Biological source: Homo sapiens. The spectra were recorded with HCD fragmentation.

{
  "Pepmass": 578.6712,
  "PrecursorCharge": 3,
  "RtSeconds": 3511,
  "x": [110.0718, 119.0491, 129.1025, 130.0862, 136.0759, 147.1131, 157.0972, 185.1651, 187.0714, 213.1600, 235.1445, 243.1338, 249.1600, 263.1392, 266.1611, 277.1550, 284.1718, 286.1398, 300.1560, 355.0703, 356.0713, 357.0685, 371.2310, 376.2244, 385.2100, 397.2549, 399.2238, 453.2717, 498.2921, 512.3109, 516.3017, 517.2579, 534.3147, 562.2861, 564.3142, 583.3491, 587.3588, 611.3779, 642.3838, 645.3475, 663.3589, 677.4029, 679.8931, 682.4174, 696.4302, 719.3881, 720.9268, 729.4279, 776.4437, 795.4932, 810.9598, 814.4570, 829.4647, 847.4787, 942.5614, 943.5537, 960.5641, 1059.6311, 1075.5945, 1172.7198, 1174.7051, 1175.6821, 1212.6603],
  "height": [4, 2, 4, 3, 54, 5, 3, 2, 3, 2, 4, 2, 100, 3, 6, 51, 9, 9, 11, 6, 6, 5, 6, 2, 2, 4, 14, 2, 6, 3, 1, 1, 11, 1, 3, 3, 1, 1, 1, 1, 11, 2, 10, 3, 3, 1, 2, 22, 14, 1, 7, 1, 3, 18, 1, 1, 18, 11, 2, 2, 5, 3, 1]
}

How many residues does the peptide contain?
It contains 15 residues.

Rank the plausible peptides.
IYVGEIVLALEHLHK 0.99

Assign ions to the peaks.
110.0718: imm. H, 129.1025: y1-H2O, 130.0862: y1-NH3, 136.0759: imm. Y, 147.1131: y1, 157.0972: VG internal, 185.1651: IV-CO internal, 187.0714: GE internal, 213.1600: IV internal, 235.1445: YV-CO internal, 243.1338: EI internal, 249.1600: a2, 263.1392: YV internal, 266.1611: y2-H2O, 277.1550: b2, 284.1718: y2, 286.1398: VGE internal, 300.1560: GEI internal, 376.2244: b3, 397.2549: y3, 399.2238: VGEI internal, 516.3017: y4-H2O, 534.3147: y4, 562.2861: b5, 642.3838: y11-H2O++, 645.3475: y5-H2O, 663.3589: y5, 679.8931: y12++, 729.4279: y13++, 776.4437: y6, 810.9598: y14++, 829.4647: y7-H2O, 847.4787: y7, 942.5614: y8-H2O, 960.5641: y8, 1059.6311: y9, 1172.7198: y10

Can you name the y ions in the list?
y1, y2, y3, y4, y5, y6, y7, y8, y9, y10, y12, y13 and y14.

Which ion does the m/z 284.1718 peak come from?
That's y2 at m/z 284.1718, in other words the last 2 residues (HK), charge 1+.

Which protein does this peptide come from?
Ribosomal protein S6 kinase alpha-5 (RPS6KA5, O75582), residues 156 to 170.

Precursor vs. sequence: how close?
Computed m/z 578.6698, giving +2.4 ppm error.